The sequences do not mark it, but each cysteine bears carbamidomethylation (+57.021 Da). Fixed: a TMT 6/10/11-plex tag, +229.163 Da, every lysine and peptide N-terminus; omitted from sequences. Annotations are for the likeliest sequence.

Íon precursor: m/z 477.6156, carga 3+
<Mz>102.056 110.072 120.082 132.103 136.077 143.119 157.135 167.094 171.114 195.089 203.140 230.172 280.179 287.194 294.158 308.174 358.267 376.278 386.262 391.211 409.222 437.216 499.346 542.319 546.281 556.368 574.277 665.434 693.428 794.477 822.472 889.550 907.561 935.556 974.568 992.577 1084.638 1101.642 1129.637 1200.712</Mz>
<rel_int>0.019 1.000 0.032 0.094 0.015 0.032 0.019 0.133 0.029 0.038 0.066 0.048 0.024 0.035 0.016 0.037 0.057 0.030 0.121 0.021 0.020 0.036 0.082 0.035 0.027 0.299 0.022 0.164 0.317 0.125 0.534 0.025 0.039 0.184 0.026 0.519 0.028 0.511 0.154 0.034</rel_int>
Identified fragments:
| m/z | ion |
|---|---|
| 110.07 | immonium H |
| 822.47 | b6 |
| 992.58 | b8 |
| 1101.64 | a9 |
| 693.43 | b5 |
| 556.37 | b4 |
| 935.56 | b7 |
| 665.43 | a5 |
| 1129.64 | b9 |
| 167.09 | int(GH-CO) |
| 794.48 | a6 |
| 386.26 | b2 |
| 132.10 | y1 |
| 499.35 | b3 |
| 203.14 | y2 |
| 358.27 | a2 |
| 230.17 | whole tag |
| 907.56 | a7 |
| 195.09 | int(GH) |
| 308.17 | int(LGH) |
| 437.22 | int(LGHE) |
| 287.19 | b1 |
| 143.12 | int(LG-CO) |
| 171.11 | int(LG) |
| 974.57 | b8-H2O |
| 102.06 | immonium E |
| 294.16 | int(GHV) |
Proposed sequence: GVLGHELGHVAL - near certain
Calculated monoisotopic mass: 1429.8244 Da
Precursor mass error: +0.4 ppm
Bonds covered: 11 of 11
Measured neutral mass: 1429.825 Da
Specificity: one end was not made by the enzyme
Order not shown by the fragments: none

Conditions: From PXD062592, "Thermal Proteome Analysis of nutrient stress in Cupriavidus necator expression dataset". organism=Cupriavidus necator H16. The sample: strain: H16; material: cells. The proteins had been digested by trypsin. The mass spectrometer used for acquisition was Q Exactive. Fragment peaks have been charge-reduced to 1+ wherever their charge could be determined.